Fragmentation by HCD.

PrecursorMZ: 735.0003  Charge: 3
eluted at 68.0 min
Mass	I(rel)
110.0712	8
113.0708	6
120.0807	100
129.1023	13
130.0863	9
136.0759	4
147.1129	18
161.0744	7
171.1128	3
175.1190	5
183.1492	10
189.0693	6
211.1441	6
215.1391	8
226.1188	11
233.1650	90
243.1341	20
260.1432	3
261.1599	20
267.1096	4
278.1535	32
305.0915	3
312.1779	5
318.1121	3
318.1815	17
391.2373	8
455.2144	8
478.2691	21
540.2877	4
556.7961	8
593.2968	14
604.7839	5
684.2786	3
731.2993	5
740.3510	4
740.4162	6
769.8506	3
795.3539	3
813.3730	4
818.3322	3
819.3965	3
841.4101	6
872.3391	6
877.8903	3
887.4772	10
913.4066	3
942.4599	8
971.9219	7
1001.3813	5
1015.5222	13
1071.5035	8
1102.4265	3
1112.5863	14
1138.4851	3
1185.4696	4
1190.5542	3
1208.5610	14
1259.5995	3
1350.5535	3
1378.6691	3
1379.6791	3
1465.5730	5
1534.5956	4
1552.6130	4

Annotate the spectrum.
* 147.11 = y1
* 278.15 = y2
* 391.24 = y3
* 478.27 = y4
* 593.30 = y5
* 841.41 = y7
* 942.46 = y8
* 1071.50 = y9
* 1208.56 = y10
* 604.78 = y10++
* 1378.67 = y12
* 769.85 = y13++
* 813.37 = y14++
* 877.89 = y15++
* 971.92 = y17++
* 261.16 = b2
* 318.18 = b3
* 129.10 = y1-H2O
* 130.09 = y1-NH3
* 260.14 = y2-H2O
* 1190.55 = y10-H2O
* 233.17 = a2
* 161.07 = int. GM-CO
* 171.11 = int. LG
* 189.07 = int. GM
* 267.11 = int. HE
* 305.09 = int. SC[Carbamidomethyl]G
* 318.11 = int. GME
* 110.07 = H immonium
* 120.08 = F immonium
* 1379.68 = y12 isotope

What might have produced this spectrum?
* FLGMESC[Carbamidomethyl]GIHETTFN[Deamidated]SIMK	99%

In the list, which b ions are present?
b2 and b3.